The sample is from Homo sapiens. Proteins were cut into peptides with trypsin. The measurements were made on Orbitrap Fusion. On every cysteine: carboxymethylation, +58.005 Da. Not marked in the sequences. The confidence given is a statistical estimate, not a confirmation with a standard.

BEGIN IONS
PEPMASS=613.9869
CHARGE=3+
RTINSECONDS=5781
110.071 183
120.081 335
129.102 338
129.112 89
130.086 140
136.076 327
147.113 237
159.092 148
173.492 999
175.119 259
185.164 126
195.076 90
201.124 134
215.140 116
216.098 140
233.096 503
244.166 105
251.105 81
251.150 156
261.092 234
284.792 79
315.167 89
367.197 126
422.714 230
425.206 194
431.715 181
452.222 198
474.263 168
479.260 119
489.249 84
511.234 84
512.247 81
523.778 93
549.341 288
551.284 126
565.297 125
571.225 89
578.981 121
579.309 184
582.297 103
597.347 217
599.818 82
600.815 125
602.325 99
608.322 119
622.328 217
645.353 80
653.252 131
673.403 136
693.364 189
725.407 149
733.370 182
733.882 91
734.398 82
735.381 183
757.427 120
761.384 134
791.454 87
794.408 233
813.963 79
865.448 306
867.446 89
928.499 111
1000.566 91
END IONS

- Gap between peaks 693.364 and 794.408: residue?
  That is a gap of 101.044, so it matches threonine (T) (residue mass 101.048).

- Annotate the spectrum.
  233.096 a2
129.102 y1-H2O
865.448 y9
147.113 y1
261.092 b2
794.408 y8
422.714 b7-H2O++
622.328 y6
452.222 y4
693.364 y7
110.071 H immonium
431.715 b7++
130.086 y1-NH3
761.384 b6
551.284 y5
600.815 b11-H2O++
565.297 b10-H2O++
479.260 b8-H2O++
608.322 precursor-NH3+++
523.778 b9++
733.882 y14++
315.167 internal-ATAA
511.234 b4
599.818 y12-H2O++

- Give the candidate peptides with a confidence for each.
  1. CVIHIHTLATAAVSSMK (0.99)

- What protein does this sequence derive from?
  Gamma-adducin (ADD3, Q9UEY8), residues 228 to 244.